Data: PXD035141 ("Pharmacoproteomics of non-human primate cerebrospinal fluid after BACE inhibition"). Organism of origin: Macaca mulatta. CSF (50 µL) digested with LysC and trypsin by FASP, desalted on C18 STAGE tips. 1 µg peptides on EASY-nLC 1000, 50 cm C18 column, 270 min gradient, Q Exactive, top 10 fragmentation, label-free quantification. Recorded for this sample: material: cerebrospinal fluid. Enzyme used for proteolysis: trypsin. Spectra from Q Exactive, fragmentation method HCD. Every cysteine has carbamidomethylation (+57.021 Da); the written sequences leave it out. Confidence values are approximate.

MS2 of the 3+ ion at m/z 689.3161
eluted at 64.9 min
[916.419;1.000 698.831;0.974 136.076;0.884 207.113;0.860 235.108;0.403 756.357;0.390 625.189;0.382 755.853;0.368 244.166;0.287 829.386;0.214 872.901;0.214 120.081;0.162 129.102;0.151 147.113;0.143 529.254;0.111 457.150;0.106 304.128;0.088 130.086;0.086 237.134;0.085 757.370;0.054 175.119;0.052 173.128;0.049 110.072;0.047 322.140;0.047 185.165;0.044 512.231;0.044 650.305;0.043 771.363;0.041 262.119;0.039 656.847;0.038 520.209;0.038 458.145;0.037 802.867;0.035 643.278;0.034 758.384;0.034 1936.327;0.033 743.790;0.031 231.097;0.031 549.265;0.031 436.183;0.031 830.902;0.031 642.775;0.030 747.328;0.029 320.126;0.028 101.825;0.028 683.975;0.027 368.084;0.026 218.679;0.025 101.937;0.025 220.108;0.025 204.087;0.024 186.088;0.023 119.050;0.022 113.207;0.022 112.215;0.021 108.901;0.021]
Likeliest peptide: AYSSFNPAMSNPNRPPCR
Estimated confidence: 0.99
Alternatives: n/a
Modified residues: only the fixed ones
Chemical formula: C87H132N28O27S2
Monoisotopic mass: 2064.9258 Da
Error: +0.3 ppm
Observed mass: 2064.926 Da
Peak annotations: {"120.081": "F immonium", "136.076": "Y immonium", "175.119": "y1", "207.113": "a2", "235.108": "b2", "262.119": "FN internal", "304.128": "b3-H2O", "322.140": "b3", "436.183": "SSFN internal", "512.231": "y4-NH3", "529.254": "y4", "549.265": "y9^2+", "650.305": "y11^2+", "698.831": "y12^2+", "755.853": "y13^2+", "756.357": "y13^2+ iso1", "829.386": "y14^2+", "872.901": "y15^2+", "916.419": "y16^2+"}